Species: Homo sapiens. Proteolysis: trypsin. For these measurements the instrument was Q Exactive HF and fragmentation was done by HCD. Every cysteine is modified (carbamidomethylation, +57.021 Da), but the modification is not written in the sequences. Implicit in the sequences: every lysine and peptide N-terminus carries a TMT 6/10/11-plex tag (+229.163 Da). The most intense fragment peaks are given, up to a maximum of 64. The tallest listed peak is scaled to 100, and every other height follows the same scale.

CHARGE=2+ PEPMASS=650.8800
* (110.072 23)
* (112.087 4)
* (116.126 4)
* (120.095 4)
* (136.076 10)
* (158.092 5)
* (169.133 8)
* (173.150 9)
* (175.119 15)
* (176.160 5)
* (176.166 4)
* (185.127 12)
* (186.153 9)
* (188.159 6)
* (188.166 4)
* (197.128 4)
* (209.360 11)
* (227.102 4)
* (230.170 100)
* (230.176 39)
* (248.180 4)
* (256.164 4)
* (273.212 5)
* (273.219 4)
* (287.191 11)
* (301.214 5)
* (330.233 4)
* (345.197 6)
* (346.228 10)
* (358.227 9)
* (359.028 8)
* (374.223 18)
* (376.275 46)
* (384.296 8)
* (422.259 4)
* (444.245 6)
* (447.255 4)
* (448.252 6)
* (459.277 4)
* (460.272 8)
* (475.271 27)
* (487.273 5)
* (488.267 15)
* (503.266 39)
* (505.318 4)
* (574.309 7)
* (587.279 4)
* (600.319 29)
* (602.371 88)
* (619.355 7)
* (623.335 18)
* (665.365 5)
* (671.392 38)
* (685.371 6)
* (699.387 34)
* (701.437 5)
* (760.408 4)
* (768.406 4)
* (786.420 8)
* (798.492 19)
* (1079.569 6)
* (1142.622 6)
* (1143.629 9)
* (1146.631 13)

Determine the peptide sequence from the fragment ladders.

For precursor m/z 650.8800 and charge 2+: neutral mass 1299.745 Da.

Reading the y ions from the C-terminus, with water plus a proton (19.018) as the start:
y1 376.275: +357.257 = K(+229.16)
y2 505.318: +129.043 = E
y3 602.371: +97.053 = P
y4 701.437: +99.066 = V
y5 798.492: +97.055 = P
From the end of the y ladder to the whole peptide (MH+): 502.26 = a gap that may be C(+57.02) + L/I, or S + W, after taking off the terminal +229.16 (this step gives no order)

b ladder as read from the N-terminus, with a proton (1.007) as the base:
b1 287.191: +286.184 = G with the terminal +229.16
b2 374.223: +87.032 = S
b3 503.266: +129.043 = E
b4 600.319: +97.053 = P
b5 699.387: +99.068 = V
MH+ minus water minus the last b ion: 583.36 = an unread stretch

Assigned peptide GSEPVPEK, theoretical mass 1299.744 Da.

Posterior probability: 99%
Peak annotations: 230.170: whole tag, 287.191: b1, 346.228: a2, 374.223: b2, 376.275: y1, 475.271: a3, 503.266: b3, 505.318: y2, 600.319: b4, 602.371: y3, 671.392: a5, 699.387: b5, 701.437: y4, 798.492: y5